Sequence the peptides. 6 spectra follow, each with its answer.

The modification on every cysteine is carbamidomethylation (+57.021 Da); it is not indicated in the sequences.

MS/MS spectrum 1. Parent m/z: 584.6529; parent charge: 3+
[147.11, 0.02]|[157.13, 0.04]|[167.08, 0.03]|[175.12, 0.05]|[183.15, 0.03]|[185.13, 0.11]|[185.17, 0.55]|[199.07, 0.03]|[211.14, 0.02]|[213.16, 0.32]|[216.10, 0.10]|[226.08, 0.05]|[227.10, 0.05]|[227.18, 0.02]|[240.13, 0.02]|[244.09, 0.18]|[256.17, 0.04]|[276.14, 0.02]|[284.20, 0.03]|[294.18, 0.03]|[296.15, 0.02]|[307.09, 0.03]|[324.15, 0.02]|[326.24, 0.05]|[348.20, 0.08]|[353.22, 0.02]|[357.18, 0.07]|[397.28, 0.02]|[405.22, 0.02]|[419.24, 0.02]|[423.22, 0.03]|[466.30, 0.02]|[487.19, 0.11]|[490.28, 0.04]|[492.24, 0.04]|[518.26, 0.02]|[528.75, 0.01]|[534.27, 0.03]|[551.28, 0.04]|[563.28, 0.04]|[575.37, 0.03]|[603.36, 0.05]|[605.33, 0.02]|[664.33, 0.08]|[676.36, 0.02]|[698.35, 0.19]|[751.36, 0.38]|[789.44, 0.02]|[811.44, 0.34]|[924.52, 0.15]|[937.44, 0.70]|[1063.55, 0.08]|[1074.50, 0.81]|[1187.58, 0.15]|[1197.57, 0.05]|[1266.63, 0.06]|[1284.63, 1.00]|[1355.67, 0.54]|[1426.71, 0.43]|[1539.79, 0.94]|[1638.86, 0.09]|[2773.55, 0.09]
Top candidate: LVLAAPLHWSTASTER
Probability: 99%
Assignments:
[147.11, 0.02] <unassigned>|[157.13, 0.04] <internal LA-28>|[167.08, 0.03] <unassigned>|[175.12, 0.05] <y_1>|[183.15, 0.03] <internal PL-28>|[185.13, 0.11] <internal LA>|[185.17, 0.55] <a_2>|[199.07, 0.03] <unassigned>|[211.14, 0.02] <internal PL>|[213.16, 0.32] <b_2>|[216.10, 0.10] <unassigned>|[226.08, 0.05] <unassigned>|[227.10, 0.05] <unassigned>|[227.18, 0.02] <unassigned>|[240.13, 0.02] <internal AAP>|[244.09, 0.18] <unassigned>|[256.17, 0.04] <internal LAA>|[276.14, 0.02] <unassigned>|[284.20, 0.03] <internal VLA>|[294.18, 0.03] <unassigned>|[296.15, 0.02] <internal HW-28>|[307.09, 0.03] <unassigned>|[324.15, 0.02] <internal HW>|[326.24, 0.05] <b_3>|[348.20, 0.08] <internal PLH>|[353.22, 0.02] <internal LAAP>|[357.18, 0.07] <unassigned>|[397.28, 0.02] <b_4>|[405.22, 0.02] <unassigned>|[419.24, 0.02] <internal APLH>|[423.22, 0.03] <unassigned>|[466.30, 0.02] <unassigned>|[487.19, 0.11] <unassigned>|[490.28, 0.04] <unassigned>|[492.24, 0.04] <y_4>|[518.26, 0.02] <unassigned>|[528.75, 0.01] <y_9-18(2+)>|[534.27, 0.03] <unassigned>|[551.28, 0.04] <unassigned>|[563.28, 0.04] <y_5>|[575.37, 0.03] <unassigned>|[603.36, 0.05] <unassigned>|[605.33, 0.02] <unassigned>|[664.33, 0.08] <y_6>|[676.36, 0.02] <unassigned>|[698.35, 0.19] <unassigned>|[751.36, 0.38] <y_7>|[789.44, 0.02] <unassigned>|[811.44, 0.34] <unassigned>|[924.52, 0.15] <unassigned>|[937.44, 0.70] <y_8>|[1063.55, 0.08] <unassigned>|[1074.50, 0.81] <y_9>|[1187.58, 0.15] <y_10>|[1197.57, 0.05] <unassigned>|[1266.63, 0.06] <y_11-18>|[1284.63, 1.00] <y_11>|[1355.67, 0.54] <y_12>|[1426.71, 0.43] <y_13>|[1539.79, 0.94] <y_14>|[1638.86, 0.09] <y_15>|[2773.55, 0.09] <unassigned>

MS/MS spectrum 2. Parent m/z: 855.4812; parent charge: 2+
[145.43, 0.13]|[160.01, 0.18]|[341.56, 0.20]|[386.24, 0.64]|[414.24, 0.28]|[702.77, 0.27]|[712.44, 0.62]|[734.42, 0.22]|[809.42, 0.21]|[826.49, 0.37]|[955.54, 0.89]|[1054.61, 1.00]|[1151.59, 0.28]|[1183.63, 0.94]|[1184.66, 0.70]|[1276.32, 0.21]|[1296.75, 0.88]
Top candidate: GVSGLIEVENPNRVVK
Probability: 90%
Assignments:
[145.43, 0.13] <unassigned>|[160.01, 0.18] <unassigned>|[341.56, 0.20] <unassigned>|[386.24, 0.64] <a_5>|[414.24, 0.28] <b_5>|[702.77, 0.27] <unassigned>|[712.44, 0.62] <y_6>|[734.42, 0.22] <unassigned>|[809.42, 0.21] <unassigned>|[826.49, 0.37] <y_7>|[955.54, 0.89] <y_8>|[1054.61, 1.00] <y_9>|[1151.59, 0.28] <unassigned>|[1183.63, 0.94] <y_10>|[1184.66, 0.70] <unassigned>|[1276.32, 0.21] <unassigned>|[1296.75, 0.88] <y_11>

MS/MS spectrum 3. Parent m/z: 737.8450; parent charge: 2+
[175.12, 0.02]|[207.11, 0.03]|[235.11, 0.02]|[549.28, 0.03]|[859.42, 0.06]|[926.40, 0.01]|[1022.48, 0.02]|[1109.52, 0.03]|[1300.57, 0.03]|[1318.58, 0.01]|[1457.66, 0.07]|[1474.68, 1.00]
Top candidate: SFNSYGGGRPYNR
Probability: 90%
Assignments:
[175.12, 0.02] <y_1>|[207.11, 0.03] <a_2>|[235.11, 0.02] <b_2>|[549.28, 0.03] <y_4>|[859.42, 0.06] <y_8-17>|[926.40, 0.01] <b_9>|[1022.48, 0.02] <y_9-17>|[1109.52, 0.03] <y_10-17>|[1300.57, 0.03] <b_12>|[1318.58, 0.01] <unassigned>|[1457.66, 0.07] <unassigned>|[1474.68, 1.00] <precursor>

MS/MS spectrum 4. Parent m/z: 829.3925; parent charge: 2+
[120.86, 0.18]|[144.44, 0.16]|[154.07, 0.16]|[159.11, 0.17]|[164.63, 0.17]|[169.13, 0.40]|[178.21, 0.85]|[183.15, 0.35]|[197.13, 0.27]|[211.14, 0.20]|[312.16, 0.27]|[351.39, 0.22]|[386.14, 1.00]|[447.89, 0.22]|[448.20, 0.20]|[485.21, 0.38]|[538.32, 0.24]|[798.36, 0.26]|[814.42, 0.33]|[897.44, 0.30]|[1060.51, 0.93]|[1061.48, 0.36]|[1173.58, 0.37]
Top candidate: [+42.0106]-MDPVIYVDNTYASK
Probability: 90%
Assignments:
[120.86, 0.18] <unassigned>|[144.44, 0.16] <unassigned>|[154.07, 0.16] <unassigned>|[159.11, 0.17] <unassigned>|[164.63, 0.17] <unassigned>|[169.13, 0.40] <internal PV-28>|[178.21, 0.85] <unassigned>|[183.15, 0.35] <unassigned>|[197.13, 0.27] <internal PV>|[211.14, 0.20] <unassigned>|[312.16, 0.27] <internal DPV>|[351.39, 0.22] <unassigned>|[386.14, 1.00] <b_3>|[447.89, 0.22] <unassigned>|[448.20, 0.20] <unassigned>|[485.21, 0.38] <b_4>|[538.32, 0.24] <unassigned>|[798.36, 0.26] <y_7>|[814.42, 0.33] <unassigned>|[897.44, 0.30] <y_8>|[1060.51, 0.93] <y_9>|[1061.48, 0.36] <unassigned>|[1173.58, 0.37] <y_10>

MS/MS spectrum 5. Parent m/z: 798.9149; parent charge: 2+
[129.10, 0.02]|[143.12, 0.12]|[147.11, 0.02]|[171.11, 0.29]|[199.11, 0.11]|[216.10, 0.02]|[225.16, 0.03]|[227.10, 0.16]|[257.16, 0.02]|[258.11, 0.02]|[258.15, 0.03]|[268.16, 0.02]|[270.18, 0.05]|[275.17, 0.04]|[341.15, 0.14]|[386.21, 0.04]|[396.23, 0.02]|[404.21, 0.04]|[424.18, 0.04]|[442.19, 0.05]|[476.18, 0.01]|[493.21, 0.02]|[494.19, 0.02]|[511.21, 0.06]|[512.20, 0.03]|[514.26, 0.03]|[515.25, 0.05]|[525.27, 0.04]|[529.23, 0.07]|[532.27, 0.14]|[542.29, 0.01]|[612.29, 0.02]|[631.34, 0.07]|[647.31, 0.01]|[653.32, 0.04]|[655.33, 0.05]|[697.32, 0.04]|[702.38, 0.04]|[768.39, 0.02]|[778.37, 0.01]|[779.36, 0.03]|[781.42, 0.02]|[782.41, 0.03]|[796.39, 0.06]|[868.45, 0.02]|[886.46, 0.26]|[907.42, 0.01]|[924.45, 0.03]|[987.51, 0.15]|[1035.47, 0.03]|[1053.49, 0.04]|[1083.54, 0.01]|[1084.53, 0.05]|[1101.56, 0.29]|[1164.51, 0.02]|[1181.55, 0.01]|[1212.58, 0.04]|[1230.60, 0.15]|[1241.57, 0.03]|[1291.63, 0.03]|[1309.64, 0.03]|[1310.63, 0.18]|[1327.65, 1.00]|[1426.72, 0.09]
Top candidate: AVVPENTSPAVQEQK
Probability: 99%
Assignments:
[129.10, 0.02] <y_1-18>|[143.12, 0.12] <a_2>|[147.11, 0.02] <y_1>|[171.11, 0.29] <b_2>|[199.11, 0.11] <internal PE-28>|[216.10, 0.02] <internal NT>|[225.16, 0.03] <unassigned>|[227.10, 0.16] <internal PE>|[257.16, 0.02] <y_2-18>|[258.11, 0.02] <internal QE>|[258.15, 0.03] <y_2-17>|[268.16, 0.02] <internal PAV>|[270.18, 0.05] <b_3>|[275.17, 0.04] <y_2>|[341.15, 0.14] <internal PEN>|[386.21, 0.04] <y_3-18>|[396.23, 0.02] <internal PAVQ>|[404.21, 0.04] <y_3>|[424.18, 0.04] <unassigned>|[442.19, 0.05] <internal PENT>|[476.18, 0.01] <unassigned>|[493.21, 0.02] <unassigned>|[494.19, 0.02] <unassigned>|[511.21, 0.06] <unassigned>|[512.20, 0.03] <unassigned>|[514.26, 0.03] <y_4-18>|[515.25, 0.05] <y_4-17>|[525.27, 0.04] <internal PAVQE>|[529.23, 0.07] <internal PENTS>|[532.27, 0.14] <y_4>|[542.29, 0.01] <unassigned>|[612.29, 0.02] <unassigned>|[631.34, 0.07] <y_5>|[647.31, 0.01] <unassigned>|[653.32, 0.04] <internal PAVQEQ>|[655.33, 0.05] <y_12-18(2+)>|[697.32, 0.04] <unassigned>|[702.38, 0.04] <y_6>|[768.39, 0.02] <unassigned>|[778.37, 0.01] <unassigned>|[779.36, 0.03] <unassigned>|[781.42, 0.02] <y_7-18>|[782.41, 0.03] <y_7-17>|[796.39, 0.06] <unassigned>|[868.45, 0.02] <y_8-18>|[886.46, 0.26] <y_8>|[907.42, 0.01] <unassigned>|[924.45, 0.03] <unassigned>|[987.51, 0.15] <y_9>|[1035.47, 0.03] <unassigned>|[1053.49, 0.04] <unassigned>|[1083.54, 0.01] <y_10-18>|[1084.53, 0.05] <y_10-17>|[1101.56, 0.29] <y_10>|[1164.51, 0.02] <unassigned>|[1181.55, 0.01] <unassigned>|[1212.58, 0.04] <y_11-18>|[1230.60, 0.15] <y_11>|[1241.57, 0.03] <unassigned>|[1291.63, 0.03] <unassigned>|[1309.64, 0.03] <y_12-18>|[1310.63, 0.18] <y_12-17>|[1327.65, 1.00] <y_12>|[1426.72, 0.09] <y_13>

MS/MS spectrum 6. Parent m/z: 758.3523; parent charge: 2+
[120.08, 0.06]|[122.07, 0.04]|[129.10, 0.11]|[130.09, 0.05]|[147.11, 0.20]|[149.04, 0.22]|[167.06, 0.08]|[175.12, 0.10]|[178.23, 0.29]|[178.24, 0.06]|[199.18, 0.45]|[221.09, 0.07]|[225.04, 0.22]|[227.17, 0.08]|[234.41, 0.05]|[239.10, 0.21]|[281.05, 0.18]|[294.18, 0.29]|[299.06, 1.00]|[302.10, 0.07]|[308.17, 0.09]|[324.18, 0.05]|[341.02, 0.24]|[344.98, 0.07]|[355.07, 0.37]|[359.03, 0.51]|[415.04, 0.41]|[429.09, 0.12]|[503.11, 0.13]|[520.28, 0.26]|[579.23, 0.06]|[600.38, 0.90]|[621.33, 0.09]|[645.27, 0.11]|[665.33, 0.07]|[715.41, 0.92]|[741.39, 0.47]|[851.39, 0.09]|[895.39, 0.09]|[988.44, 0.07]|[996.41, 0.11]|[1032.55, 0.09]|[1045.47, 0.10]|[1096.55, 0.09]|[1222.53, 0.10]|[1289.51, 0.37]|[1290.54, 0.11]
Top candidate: LIDEGHDDTPEFK
Probability: 99%
Assignments:
[120.08, 0.06] <imm F>|[122.07, 0.04] <unassigned>|[129.10, 0.11] <y_1-18>|[130.09, 0.05] <y_1-17>|[147.11, 0.20] <y_1>|[149.04, 0.22] <unassigned>|[167.06, 0.08] <unassigned>|[175.12, 0.10] <unassigned>|[178.23, 0.29] <unassigned>|[178.24, 0.06] <unassigned>|[199.18, 0.45] <a_2>|[221.09, 0.07] <unassigned>|[225.04, 0.22] <unassigned>|[227.17, 0.08] <b_2>|[234.41, 0.05] <unassigned>|[239.10, 0.21] <unassigned>|[281.05, 0.18] <unassigned>|[294.18, 0.29] <y_2>|[299.06, 1.00] <unassigned>|[302.10, 0.07] <unassigned>|[308.17, 0.09] <unassigned>|[324.18, 0.05] <unassigned>|[341.02, 0.24] <unassigned>|[344.98, 0.07] <unassigned>|[355.07, 0.37] <unassigned>|[359.03, 0.51] <unassigned>|[415.04, 0.41] <unassigned>|[429.09, 0.12] <unassigned>|[503.11, 0.13] <unassigned>|[520.28, 0.26] <y_4>|[579.23, 0.06] <unassigned>|[600.38, 0.90] <unassigned>|[621.33, 0.09] <y_5>|[645.27, 0.11] <y_11(2+)>|[665.33, 0.07] <b_6>|[715.41, 0.92] <unassigned>|[741.39, 0.47] <unassigned>|[851.39, 0.09] <y_7>|[895.39, 0.09] <b_8>|[988.44, 0.07] <y_8>|[996.41, 0.11] <b_9>|[1032.55, 0.09] <unassigned>|[1045.47, 0.10] <y_9>|[1096.55, 0.09] <unassigned>|[1222.53, 0.10] <b_11>|[1289.51, 0.37] <y_11>|[1290.54, 0.11] <unassigned>

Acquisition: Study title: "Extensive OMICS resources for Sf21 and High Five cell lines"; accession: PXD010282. Organisms in this study: Spodoptera frugiperda and Trichoplusia ni. Proteins were proteolysed with trypsin. Fragment peaks have been charge-reduced to 1+ wherever their charge could be determined.